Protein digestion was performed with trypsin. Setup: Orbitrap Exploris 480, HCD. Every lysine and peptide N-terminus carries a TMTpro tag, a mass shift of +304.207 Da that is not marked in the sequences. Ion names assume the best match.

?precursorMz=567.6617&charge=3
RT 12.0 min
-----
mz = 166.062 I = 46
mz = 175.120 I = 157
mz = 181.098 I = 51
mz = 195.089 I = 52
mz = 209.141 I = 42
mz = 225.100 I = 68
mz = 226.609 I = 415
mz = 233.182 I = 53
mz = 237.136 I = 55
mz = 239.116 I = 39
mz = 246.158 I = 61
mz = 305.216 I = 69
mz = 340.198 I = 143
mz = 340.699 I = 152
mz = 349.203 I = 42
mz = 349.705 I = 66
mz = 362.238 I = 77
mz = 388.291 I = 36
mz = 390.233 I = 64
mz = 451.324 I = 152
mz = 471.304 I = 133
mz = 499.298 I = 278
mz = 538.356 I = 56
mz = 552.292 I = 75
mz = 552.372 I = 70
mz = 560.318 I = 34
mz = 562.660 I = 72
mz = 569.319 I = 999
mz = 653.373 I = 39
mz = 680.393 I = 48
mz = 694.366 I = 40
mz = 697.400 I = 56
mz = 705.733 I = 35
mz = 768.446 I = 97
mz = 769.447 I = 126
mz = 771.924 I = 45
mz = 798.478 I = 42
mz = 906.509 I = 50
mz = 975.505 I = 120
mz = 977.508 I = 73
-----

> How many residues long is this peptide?
Number of residues: 10.

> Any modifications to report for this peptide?
No modification to report.

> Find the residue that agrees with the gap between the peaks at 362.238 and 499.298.
Observed difference: 137.060. Matching residue: histidine (H). Residue mass: 137.059.

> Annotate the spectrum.
ion	m/z
y1	451.324
y2	552.372
y4	768.446
b1	362.238
b2	499.298
b4	697.400
b4++	349.203
b4-H2O++	340.198
a2	471.304
whole tag	305.216

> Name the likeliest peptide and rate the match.
GHPTVHSETK 99%

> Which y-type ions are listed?
y1, y2 and y4.

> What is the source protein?
Disintegrin and metalloproteinase domain-containing protein 11 (Adam11, Q9R1V4), residues 234 to 243.

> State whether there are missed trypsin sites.
No, none.